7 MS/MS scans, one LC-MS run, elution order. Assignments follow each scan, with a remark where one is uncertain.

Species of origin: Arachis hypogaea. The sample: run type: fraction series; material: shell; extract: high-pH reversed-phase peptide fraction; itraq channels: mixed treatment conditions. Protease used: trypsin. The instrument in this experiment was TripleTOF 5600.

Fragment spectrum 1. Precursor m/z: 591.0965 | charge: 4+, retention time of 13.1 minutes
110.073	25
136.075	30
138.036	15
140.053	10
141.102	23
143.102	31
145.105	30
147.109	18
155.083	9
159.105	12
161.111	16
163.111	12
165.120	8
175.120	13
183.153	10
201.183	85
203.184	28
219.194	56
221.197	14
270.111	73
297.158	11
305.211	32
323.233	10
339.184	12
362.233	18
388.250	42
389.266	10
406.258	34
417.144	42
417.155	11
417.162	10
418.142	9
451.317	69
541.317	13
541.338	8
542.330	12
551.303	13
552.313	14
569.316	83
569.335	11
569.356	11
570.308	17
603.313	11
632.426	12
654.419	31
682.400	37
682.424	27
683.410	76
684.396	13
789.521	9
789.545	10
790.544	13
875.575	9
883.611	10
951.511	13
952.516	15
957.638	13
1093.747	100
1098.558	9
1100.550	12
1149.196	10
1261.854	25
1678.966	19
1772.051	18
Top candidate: (itraq8)-TYLPGDM(ox)PAPLK(itraq8)K(itraq8) at M+2, probability 85% or (itraq8)-TYLP(ox)GDMPAPLK(itraq8)K(itraq8) at M+2, probability 10%
Theoretical neutral mass: 2358.3749 Da | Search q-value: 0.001 | Observed mass: 2360.357 Da (M+2 peak)
Ion assignments, taking the likeliest candidate: 136.075: Imm-Y | 305.211: intact tag | 406.258: b1 | 417.144: PGDM(ox) internal | 451.317: y1 | 541.338: a2 | 551.303: b2-H2O | 569.316: b2 | 654.419: a3 | 682.400: b3 | 683.410: b3 13C | 883.611: y2 | 951.511: b6 | 952.516: b6 13C | 1093.747: y4 | 1098.558: b7 | 1261.854: y6

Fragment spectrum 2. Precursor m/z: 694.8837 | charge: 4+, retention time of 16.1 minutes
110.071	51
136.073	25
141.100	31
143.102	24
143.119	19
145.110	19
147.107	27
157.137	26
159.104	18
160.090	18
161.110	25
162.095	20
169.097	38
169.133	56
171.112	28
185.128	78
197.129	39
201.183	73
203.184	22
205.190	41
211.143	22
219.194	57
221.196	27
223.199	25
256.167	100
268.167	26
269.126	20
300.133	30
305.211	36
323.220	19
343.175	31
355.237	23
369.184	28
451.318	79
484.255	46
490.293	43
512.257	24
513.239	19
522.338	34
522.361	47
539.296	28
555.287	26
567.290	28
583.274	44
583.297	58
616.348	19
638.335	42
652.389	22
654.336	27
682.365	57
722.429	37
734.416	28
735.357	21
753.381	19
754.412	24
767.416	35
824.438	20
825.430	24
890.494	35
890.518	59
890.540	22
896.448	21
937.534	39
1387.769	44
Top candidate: LAAVPSGGGGVAVAAAPVAGGGGAAPAAEAK(itraq8), probability 90%
Theoretical neutral mass: 2775.5186 Da | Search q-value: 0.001 | Observed mass: 2775.506 Da
Ion assignments: 185.128: b2 | 256.167: b3 | 268.167: AVP internal | 305.211: intact tag | 355.237: b4 | 451.318: y1 | 522.361: y2 | 722.429: y4 | 767.416: b10 | 890.518: y6

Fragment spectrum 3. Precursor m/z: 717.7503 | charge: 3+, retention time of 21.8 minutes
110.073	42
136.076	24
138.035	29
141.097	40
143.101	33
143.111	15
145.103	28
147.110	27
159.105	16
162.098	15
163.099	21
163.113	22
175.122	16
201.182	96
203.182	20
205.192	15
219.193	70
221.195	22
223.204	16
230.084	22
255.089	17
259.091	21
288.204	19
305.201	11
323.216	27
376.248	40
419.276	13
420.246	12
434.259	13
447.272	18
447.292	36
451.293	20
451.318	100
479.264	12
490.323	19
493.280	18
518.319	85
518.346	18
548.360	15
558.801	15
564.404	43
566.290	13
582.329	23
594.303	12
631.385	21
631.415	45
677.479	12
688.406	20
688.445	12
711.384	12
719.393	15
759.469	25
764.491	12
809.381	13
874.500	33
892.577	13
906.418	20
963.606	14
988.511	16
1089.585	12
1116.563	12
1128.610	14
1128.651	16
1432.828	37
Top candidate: (itraq8)-AAAIGAN(deam)NQAAQSILK(itraq8) at M+1, probability 85%
Theoretical neutral mass: 2149.2316 Da | Observed mass: 2150.229 Da (M+1 peak)
Ion assignments: 376.248: b1 | 447.292: b2 | 451.318: y1 | 490.323: a3 | 518.319: b3 | 564.404: y2 | 631.415: b4 | 677.479: y3 | 759.469: b6 | 874.500: b7 | 892.577: y5 | 963.606: y6

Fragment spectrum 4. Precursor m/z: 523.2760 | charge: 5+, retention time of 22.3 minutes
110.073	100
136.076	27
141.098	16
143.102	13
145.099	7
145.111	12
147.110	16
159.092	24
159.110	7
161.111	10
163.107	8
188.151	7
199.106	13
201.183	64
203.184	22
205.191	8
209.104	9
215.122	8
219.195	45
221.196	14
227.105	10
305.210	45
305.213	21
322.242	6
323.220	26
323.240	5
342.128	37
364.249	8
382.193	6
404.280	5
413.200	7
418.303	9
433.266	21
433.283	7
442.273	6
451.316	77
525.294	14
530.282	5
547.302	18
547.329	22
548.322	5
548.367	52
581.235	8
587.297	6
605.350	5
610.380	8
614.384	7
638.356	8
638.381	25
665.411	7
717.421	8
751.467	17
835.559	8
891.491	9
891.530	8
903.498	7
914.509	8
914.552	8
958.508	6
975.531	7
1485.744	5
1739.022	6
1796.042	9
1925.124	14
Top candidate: (itraq8)-QNLGWAHEPFHVPEDVK(itraq8) at M+1, probability 55%
Observed mass: 2611.344 Da (M+1 peak)
Ion assignments: 110.073: Imm-H | 159.092: Imm-W | 305.213: intact tag | 342.128: PED internal | 433.266: b1 | 451.316: y1 | 530.282: b2-NH3 | 547.302: b7-H2O 2+ | 665.411: y3 | 717.421: b4 | 891.491: y5 | 903.498: b5

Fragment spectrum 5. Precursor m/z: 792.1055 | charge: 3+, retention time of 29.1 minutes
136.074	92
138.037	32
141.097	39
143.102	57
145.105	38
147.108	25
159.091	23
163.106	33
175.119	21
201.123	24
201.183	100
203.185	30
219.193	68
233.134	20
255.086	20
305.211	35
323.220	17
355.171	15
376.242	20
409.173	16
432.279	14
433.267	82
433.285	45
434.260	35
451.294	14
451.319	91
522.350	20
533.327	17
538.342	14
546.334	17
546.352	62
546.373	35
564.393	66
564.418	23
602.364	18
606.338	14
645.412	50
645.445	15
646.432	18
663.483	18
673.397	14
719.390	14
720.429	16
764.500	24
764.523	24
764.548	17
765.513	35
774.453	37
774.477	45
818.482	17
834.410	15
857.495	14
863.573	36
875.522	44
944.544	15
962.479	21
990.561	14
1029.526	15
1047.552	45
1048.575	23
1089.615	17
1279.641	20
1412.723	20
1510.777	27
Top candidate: (itraq8)-QIVETN(deam)GYSNVVTVLK(itraq8) at M+1, probability 50% or (itraq8)-QIVETN(deam)GYSN(deam)VVTVLK(itraq8), probability 35%
Observed mass: 2373.295 Da (M+1 peak)
Ion assignments, taking the likeliest candidate: 136.074: Imm-Y | 305.211: intact tag | 433.267: b1 | 451.319: y1 | 546.352: b2 | 564.393: y2 | 645.412: b3 | 646.432: y3-NH3 | 663.483: y3 | 764.523: y4 | 774.477: b4 | 857.495: b5-H2O | 863.573: y5 | 875.522: b5 | 1047.552: b7 | 1279.641: b9-H2O | 1510.777: b11

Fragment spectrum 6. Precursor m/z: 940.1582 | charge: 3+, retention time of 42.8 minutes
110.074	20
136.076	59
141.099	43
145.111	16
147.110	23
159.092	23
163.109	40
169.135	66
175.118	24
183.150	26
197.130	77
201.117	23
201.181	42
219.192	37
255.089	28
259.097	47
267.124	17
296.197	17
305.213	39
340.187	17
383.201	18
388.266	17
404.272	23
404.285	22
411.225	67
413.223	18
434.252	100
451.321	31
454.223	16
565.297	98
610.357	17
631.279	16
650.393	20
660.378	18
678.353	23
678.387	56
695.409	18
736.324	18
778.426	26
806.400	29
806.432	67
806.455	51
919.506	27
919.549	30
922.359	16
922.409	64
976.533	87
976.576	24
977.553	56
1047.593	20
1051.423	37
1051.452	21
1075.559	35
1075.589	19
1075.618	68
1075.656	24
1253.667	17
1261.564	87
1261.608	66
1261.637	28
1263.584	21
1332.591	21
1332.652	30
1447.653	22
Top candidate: (itraq8)-EMIQLGVPVVDAPLEGENMTGASR at M+1, probability 99%
Theoretical neutral mass: 2816.4355 Da | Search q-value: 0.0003 | Observed mass: 2817.453 Da (M+1 peak)
Ion assignments: 175.118: y1 | 296.197: VPV internal | 305.213: intact tag | 340.187: PLE internal | 411.225: PVVD internal | 434.252: b1 | 565.297: b2 | 650.393: a3 | 660.378: b3-H2O | 678.387: b3 | 806.432: b4 | 919.506: b5 | 922.409: y9 | 976.533: b6 | 1051.452: y10 | 1075.618: b7 | 1261.564: y12 | 1447.653: y14

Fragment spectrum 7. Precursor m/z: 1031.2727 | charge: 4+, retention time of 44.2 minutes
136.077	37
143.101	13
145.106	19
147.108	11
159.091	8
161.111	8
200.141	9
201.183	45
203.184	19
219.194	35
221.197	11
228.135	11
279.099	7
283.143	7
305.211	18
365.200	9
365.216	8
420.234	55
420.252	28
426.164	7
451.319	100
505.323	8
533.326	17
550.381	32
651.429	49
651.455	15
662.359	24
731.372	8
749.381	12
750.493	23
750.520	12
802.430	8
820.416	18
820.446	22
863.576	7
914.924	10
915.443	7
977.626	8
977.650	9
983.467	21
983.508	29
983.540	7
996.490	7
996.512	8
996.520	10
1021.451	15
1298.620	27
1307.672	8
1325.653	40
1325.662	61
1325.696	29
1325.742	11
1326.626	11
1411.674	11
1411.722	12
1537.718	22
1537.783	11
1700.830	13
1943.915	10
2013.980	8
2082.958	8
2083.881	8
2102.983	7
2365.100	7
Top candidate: (itraq8)-SFGREDITDPDYQNASYVFYDENLNLVTVK(itraq8) at M+1, probability 65% or (itraq8)-SFGREDITDPDYQNASYVFYDEN(deam)LNLVTVK(itraq8), probability 15% or (itraq8)-SFGREDITDPDYQN(deam)ASYVFYDENLNLVTVK(itraq8), probability 5%
Observed mass: 4121.062 Da (M+1 peak)
Ion assignments, taking the likeliest candidate: 136.077: Imm-Y | 305.211: intact tag | 426.164: FYD internal | 451.319: y1 | 550.381: y2 | 651.429: y3 | 750.493: y4 | 863.576: y5 | 914.924: b13 2+ | 977.626: y6 | 996.512: b6 | 1307.672: b9-H2O | 1325.662: b9 | 1537.718: b11 | 1700.830: b12 | 2013.980: b15 | 2082.958: b16-H2O